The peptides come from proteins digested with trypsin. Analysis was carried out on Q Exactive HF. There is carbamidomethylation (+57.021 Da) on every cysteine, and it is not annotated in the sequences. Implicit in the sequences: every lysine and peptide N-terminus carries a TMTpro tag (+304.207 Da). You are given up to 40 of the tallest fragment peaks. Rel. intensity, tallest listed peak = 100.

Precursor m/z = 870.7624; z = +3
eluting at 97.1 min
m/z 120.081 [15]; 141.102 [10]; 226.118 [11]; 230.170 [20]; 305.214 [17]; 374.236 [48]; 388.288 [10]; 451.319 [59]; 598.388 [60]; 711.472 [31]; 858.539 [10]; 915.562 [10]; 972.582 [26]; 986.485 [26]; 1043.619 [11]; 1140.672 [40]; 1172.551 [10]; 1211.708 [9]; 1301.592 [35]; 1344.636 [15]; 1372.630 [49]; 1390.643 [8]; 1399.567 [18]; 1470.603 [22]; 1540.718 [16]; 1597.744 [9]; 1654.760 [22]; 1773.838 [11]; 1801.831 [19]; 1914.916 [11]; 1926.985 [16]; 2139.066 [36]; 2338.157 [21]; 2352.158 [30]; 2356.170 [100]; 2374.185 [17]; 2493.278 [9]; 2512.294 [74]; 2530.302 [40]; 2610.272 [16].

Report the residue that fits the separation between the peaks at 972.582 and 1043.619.
The difference is 71.037, which corresponds to alanine (A), residue mass 71.037.

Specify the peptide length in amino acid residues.
18 amino acid residues.

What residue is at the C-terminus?
Lysine, K.

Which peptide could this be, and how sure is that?
S[Phospho]PDREDGEEAPAGGFLFK
How sure: 99%

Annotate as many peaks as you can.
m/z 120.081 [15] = imm F; 141.102 [10] = ?; 226.118 [11] = internal-PAG; 230.170 [20] = ?; 305.214 [17] = whole tag; 374.236 [48] = ?; 388.288 [10] = ?; 451.319 [59] = y1+; 598.388 [60] = y2+; 711.472 [31] = y3+; 858.539 [10] = y4+; 915.562 [10] = y5+; 972.582 [26] = y6+; 986.485 [26] = b6-H3PO4+; 1043.619 [11] = y7+; 1140.672 [40] = y8+; 1172.551 [10] = b8-H3PO4+; 1211.708 [9] = y9+; 1301.592 [35] = b9-H3PO4+; 1344.636 [15] = ?; 1372.630 [49] = b10-H3PO4+; 1390.643 [8] = ?; 1399.567 [18] = b9+; 1470.603 [22] = b10+; 1540.718 [16] = b12-H3PO4+; 1597.744 [9] = b13-H3PO4+; 1654.760 [22] = b14-H3PO4+; 1773.838 [11] = ?; 1801.831 [19] = b15-H3PO4+; 1914.916 [11] = b16-H3PO4+; 1926.985 [16] = y15+; 2139.066 [36] = y17+; 2338.157 [21] = ?; 2352.158 [30] = ?; 2356.170 [100] = ?; 2374.185 [17] = ?; 2493.278 [9] = ?; 2512.294 [74] = ?; 2530.302 [40] = ?; 2610.272 [16] = precursor+.